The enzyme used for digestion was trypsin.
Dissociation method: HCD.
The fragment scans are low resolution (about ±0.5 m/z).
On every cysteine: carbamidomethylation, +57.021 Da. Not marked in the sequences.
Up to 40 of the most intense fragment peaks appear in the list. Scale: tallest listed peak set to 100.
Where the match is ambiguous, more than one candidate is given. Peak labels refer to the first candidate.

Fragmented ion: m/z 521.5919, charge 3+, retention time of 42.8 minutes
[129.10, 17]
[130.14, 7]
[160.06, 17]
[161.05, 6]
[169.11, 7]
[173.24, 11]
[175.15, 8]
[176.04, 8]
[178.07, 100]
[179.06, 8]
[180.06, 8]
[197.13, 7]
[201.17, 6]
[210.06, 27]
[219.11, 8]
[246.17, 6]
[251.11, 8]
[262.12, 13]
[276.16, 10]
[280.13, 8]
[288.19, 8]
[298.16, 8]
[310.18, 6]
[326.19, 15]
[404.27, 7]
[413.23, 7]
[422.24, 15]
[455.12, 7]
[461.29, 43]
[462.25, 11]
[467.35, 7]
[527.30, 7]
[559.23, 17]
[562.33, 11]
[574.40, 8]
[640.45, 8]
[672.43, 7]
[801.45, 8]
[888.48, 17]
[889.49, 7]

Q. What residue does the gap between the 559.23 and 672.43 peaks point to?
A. A difference of 113.20 is observed; it matches leucine or isoleucine (L/I), residue mass 113.08.

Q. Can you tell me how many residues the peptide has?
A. 14 residues in total.

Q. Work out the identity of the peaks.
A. 129.10 y1-H2O or b3^2; 559.23 y4; 888.48 y7; 422.24 y3; 262.12 y2; 562.33 b6; 801.45 y6; 280.13 y4^2; 889.49 y7+i; 404.27 b4; 169.11 b2-NH3; 672.43 y5

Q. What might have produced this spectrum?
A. KGAFASLSELHCDK (confident)

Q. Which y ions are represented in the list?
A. y2, y3, y4, y5, y6 and y7.